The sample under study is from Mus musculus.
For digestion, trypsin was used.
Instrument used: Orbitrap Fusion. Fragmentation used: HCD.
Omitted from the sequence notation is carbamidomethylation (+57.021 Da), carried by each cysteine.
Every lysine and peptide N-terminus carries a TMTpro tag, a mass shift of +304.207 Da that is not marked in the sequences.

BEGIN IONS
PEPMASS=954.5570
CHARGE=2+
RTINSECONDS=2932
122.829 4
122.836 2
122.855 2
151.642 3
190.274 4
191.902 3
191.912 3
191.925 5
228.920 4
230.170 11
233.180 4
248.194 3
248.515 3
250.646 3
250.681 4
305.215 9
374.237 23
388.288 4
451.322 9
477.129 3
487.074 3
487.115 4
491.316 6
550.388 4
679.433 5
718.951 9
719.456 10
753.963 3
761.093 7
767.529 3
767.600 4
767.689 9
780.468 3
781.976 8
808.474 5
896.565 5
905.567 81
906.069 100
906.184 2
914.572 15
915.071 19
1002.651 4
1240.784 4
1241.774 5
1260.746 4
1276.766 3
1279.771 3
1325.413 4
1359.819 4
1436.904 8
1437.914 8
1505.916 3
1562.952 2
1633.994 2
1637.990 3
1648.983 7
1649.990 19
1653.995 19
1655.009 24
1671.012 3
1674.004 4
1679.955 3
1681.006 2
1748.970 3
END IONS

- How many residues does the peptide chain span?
  8 residues long.

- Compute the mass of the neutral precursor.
  1907.099 Da, calculated as (m/z − 1.00728) × 2.

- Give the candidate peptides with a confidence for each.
  S[Phospho]PVKEEVK (99%)

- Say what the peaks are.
  y1 (451.322), y2 (550.388), y3 (679.433), y4 (808.474), y5 (1240.784), y7 (1436.904), y7++ (718.951), b4-H3PO4 (1002.651), b6-H3PO4 (1260.746), b7-H3PO4 (1359.819), prec-H3PO4++ (905.567), intact tag (305.215), y7++ 13C (719.456), prec-H3PO4++ 13C (906.069), y7 13C (1437.914)

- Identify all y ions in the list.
  y1, y2, y3, y4, y5 and y7.